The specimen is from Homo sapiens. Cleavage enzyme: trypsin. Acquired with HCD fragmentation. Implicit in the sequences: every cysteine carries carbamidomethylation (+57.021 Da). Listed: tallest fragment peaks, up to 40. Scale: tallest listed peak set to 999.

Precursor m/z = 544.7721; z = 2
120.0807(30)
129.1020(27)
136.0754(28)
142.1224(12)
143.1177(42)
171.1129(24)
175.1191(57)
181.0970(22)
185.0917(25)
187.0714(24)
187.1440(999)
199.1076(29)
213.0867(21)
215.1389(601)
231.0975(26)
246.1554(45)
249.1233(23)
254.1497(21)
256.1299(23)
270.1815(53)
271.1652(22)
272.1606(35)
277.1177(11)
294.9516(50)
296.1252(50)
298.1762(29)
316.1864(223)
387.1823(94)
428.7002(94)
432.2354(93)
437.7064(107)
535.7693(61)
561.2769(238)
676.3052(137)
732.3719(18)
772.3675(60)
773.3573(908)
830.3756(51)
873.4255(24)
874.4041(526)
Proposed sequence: TLTPDQ(+0.98)WAR (confidence 0.99)
Modified residues: deamidation on Q6
Molecular formula: C48H73N13O16
Monoisotopic mass: 1087.5298 Da
Observed mass: 1087.530 Da
Assignments: 187.1440 (a2) | 773.3573 (y6) | 215.1389 (b2) | 874.4041 (y7) | 561.2769 (y4) | 316.1864 (b3) | 676.3052 (y5) | 437.7064 (y7(2+)) | 387.1823 (y6(2+)) | 428.7002 (y7-H2O(2+)) | 432.2354 (y3) | 535.7693 (precursor-H2O(2+)) | 175.1191 (y1) | 246.1554 (y2) | 298.1762 (b3-H2O) | 199.1076 (internal-TP) | 185.0917 (internal-PD-CO) | 171.1129 (internal-TP-CO) | 181.0970 (internal-TP-H2O) | 213.0867 (internal-PD)